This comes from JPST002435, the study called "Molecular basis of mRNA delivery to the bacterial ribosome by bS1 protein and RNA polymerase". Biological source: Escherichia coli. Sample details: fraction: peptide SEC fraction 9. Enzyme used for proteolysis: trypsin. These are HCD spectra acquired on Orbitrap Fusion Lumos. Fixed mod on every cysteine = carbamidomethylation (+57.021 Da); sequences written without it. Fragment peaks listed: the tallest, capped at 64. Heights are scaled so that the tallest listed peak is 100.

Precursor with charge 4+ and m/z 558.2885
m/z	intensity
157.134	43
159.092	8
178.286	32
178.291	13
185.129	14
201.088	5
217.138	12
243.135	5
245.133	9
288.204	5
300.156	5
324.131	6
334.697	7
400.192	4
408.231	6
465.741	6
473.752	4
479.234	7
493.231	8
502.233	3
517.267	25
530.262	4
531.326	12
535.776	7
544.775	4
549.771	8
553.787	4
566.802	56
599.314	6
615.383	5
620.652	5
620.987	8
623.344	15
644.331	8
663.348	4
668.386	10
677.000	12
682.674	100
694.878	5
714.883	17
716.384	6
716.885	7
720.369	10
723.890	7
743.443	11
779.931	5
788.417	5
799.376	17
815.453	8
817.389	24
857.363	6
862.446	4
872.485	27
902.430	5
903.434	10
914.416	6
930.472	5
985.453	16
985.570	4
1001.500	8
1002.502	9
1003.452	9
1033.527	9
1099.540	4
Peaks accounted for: y17+++ = 682.674 | y10++ = 566.802 | a2 = 157.134 | y9++ = 517.267 | b7 = 799.376 | b8 = 985.453 | y11++ = 623.344 | b2 = 185.129 | y5 = 531.326 | y6 = 668.386 | y18+++ = 720.369 | y9 = 1033.527 | b8++ = 493.231 | y15+++ M+1 = 620.987 | b9++ = 549.771 | y7 = 815.453 | y16+++ = 644.331 | immonium W = 159.092 | y12++ M+1 = 716.885 | y6++ = 334.697 | y12++ = 716.384 | b10++ = 599.314 | y7++ = 408.231 | int. DAH = 324.131 | y15++ = 930.472 | b3 = 300.156 | y15+++ = 620.652 | y8++ = 473.752 | parent-H2O++++ = 553.787 | b7++ = 400.192
Peptide: AIDAHYQWLVSMFHSVVAR
Estimated probability: 99%
PTMs: none | Formula: C103H152N28O26S | Mass error: +4.3 ppm | Bonds covered: 12 of 18 | Protein's organism: Escherichia coli | Observed mass: 2229.125 Da